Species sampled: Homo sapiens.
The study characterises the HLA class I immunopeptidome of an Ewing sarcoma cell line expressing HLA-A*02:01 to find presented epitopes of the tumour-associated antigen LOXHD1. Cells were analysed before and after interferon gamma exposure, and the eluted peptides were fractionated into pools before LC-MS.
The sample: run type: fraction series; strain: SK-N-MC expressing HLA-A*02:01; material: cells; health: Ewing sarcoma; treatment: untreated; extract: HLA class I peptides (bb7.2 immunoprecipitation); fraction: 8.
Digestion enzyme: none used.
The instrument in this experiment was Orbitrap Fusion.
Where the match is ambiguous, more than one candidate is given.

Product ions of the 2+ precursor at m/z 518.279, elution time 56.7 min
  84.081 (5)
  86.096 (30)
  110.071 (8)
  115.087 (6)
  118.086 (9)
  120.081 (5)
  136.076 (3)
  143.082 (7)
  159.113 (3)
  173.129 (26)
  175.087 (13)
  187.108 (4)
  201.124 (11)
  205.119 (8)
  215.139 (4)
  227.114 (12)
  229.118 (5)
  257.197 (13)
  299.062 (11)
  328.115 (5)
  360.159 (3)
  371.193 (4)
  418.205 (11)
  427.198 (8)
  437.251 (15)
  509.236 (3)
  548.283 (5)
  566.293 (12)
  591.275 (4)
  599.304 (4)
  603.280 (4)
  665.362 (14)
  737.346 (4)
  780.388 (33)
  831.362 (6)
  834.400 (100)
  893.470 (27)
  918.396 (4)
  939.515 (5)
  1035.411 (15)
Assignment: AALDVEPIHA
Assignment confidence: firm, 99%
Modified residues: none
Chemical formula: C46H74N12O15
Source protein: Striatin-4 (STRN4, Q9NRL3)
Neutral mass: 1034.543 Da
Order taken from the database: P7-I8, H9-A10
Peak annotations: 227.114 y2 | 437.251 y4 | 566.293 y5 | 665.362 y6 | 780.388 y7 | 893.470 y8 | 143.082 b2 | 371.193 b4 | 599.304 b6 | 548.283 y5-H2O | 115.087 a2 | 86.096 immonium L/I | 110.071 immonium H